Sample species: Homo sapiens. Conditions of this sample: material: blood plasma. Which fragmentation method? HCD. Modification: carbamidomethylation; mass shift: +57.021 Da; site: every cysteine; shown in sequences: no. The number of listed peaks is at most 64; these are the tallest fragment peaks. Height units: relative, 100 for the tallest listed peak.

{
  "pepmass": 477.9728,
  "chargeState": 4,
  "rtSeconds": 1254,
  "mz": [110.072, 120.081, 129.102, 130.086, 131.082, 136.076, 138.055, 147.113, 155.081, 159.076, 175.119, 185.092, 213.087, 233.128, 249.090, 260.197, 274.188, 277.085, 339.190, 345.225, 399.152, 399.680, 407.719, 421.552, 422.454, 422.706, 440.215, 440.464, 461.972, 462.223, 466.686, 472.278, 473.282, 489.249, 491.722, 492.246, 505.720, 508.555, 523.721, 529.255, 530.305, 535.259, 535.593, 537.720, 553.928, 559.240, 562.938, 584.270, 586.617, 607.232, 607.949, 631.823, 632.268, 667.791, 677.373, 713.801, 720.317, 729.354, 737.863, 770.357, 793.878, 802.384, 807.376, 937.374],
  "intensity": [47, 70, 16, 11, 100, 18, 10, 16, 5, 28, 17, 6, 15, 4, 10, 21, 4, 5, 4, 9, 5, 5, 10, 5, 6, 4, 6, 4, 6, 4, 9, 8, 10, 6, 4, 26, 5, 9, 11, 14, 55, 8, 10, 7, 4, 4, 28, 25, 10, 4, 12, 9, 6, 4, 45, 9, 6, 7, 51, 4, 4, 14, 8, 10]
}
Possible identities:
1. SAM(+15.99)EPDREYHFGQAVR, 0.99
Molecular formula: C81H121N25O27S; Error: +1.9 ppm; Intensity explained: 70%; Cleavages seen: 13 of 15; Protein match: Complement factor H (CFH, P08603); Position in protein: 160-175; Organism: Homo sapiens; Precursor neutral mass: 1907.862 Da; Order not shown by the fragments: P5-D6, R7-E8
Interpreted peaks: y1 at 175.12, y2 at 274.19, y3 at 345.23, y4 at 473.28, y5 at 530.31, y6 at 677.37, y6 2+ at 339.19, y7 2+ at 407.72, y8 2+ at 489.25, y10 2+ at 631.82, y10 3+ at 421.55, y12 2+ at 737.86, y12 3+ at 492.25, y13 2+ at 802.38, y13 3+ at 535.26, y14 3+ at 584.27, y15 3+ at 607.95, b2 at 159.08, y12-NH3 2+ at 729.35, y13-NH3 2+ at 793.88, a2 at 131.08, parent-CH4SO 4+ at 461.97, int. PD-CO at 185.09, int. PD at 213.09, int. M(+15.99)E-CO at 249.09, int. M(+15.99)E at 277.09, imm H at 110.07, imm F at 120.08, imm Y at 136.08, parent-CH4SO 4+ isotope at 462.22, y13 3+ isotope at 535.59